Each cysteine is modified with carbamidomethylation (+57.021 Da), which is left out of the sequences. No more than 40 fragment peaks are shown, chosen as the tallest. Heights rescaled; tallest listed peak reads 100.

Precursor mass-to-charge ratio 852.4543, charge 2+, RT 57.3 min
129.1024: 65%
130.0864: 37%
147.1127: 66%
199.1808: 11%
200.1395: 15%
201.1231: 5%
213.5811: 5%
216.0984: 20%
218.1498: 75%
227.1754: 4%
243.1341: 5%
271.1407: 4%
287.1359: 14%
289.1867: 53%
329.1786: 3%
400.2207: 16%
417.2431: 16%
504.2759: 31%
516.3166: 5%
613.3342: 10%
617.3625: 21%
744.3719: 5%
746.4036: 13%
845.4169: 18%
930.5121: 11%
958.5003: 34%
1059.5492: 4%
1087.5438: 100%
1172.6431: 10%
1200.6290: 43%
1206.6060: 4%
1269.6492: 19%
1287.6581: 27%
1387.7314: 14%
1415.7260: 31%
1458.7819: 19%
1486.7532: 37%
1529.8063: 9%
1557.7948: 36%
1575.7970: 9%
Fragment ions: 147.11 y1 +K | 218.15 y2 +A | 289.19 y3 +A | 417.24 y4 +Q | 504.28 y5 +S | 617.36 y6 +L | 746.40 y7 +E | 1206.61 y11 | 227.18 b2 +LL | 613.33 b5 +DRD | 744.37 b6 +M | 845.42 b7 +T | 958.50 b8 +I | 1087.54 b9 +E | 1200.63 b10 +L | 1287.66 b11 +S | 1415.73 b12 +Q | 1486.75 b13 +A | 1557.79 b14 +A | 129.10 y1-H2O | 130.09 y1-NH3 | 200.14 y2-H2O | 201.12 y2-NH3 | 400.22 y4-NH3 | 1269.65 b11-H2O | 199.18 a2 | 930.51 a8 | 1059.55 a9 | 1387.73 a12 | 1529.81 a14 | 216.10 SQ internal | 243.13 IE internal | 271.14 QAA internal | 287.14 SQA internal
Possible identities:
* LLDRDMTIELSQAAK (99%)
Modified residues: none
Molecular formula: C72H126N20O25S
Calculated mass: 1702.8924 Da
Precursor error: +1.0 ppm
Bond coverage: 12 of 14
Observed mass: 1702.894 Da
Order taken from the database: D3-R4

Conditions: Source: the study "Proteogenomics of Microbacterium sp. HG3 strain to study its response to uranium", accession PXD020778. The biological material was derived from Microbacterium sp. Proteins were separated by SDS-PAGE, gel bands were excised and digested with trypsin, and peptides were analysed by nanoLC-MS/MS with a 180-min gradient on a Q Exactive HF. Conditions of this sample: strain: HG3. Digestion enzyme: trypsin. The peptides were measured on Q Exactive HF.